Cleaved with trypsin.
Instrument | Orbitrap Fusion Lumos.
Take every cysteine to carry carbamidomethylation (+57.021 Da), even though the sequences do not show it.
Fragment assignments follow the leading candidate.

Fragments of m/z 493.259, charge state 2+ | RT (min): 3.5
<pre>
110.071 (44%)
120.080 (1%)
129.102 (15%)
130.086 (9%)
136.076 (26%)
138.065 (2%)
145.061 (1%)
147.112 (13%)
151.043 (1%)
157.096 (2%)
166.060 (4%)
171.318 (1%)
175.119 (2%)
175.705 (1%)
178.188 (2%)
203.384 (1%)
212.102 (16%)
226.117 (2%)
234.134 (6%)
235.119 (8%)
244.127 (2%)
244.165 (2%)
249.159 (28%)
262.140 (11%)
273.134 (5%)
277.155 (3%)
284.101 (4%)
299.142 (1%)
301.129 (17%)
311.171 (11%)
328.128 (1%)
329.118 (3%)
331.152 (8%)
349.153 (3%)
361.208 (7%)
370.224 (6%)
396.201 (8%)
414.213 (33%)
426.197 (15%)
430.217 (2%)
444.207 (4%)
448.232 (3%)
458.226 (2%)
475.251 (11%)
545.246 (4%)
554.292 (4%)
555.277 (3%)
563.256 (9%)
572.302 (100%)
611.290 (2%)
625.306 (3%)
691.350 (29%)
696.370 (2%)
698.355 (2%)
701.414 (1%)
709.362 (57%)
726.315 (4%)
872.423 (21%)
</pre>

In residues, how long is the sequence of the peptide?
8 residues.

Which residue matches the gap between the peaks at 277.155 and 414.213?
The spacing of 137.058 matches histidine (H), whose residue mass is 137.059.

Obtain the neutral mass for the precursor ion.
M = (m/z − 1.00728) × 2 = 984.503 Da.

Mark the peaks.
- y1, 147.112
- y2, 262.140
- y3, 361.208
- y4, 475.251
- y5, 572.302
- y6, 709.362
- y7, 872.423
- b2, 277.155
- b3, 414.213
- b5, 625.306
- y1-H2O, 129.102
- y1-NH3, 130.086
- y2-H2O, 244.127
- y4-NH3, 458.226
- y5-H2O, 554.292
- y5-NH3, 555.277
- y6-H2O, 691.350
- b3-H2O, 396.201
- a2, 249.159
- internal PN, 212.102
- internal HP, 235.119
- internal YH-CO, 273.134
- internal YH, 301.129
- internal PNV, 311.171
- internal PNVD, 426.197
- internal HPNV, 448.232
- Imm-H, 110.071
- Imm-Y, 136.076

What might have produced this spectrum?
IYHPNVDK, 0.99

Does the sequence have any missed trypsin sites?
None.

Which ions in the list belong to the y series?
y1, y2, y3, y4, y5, y6 and y7.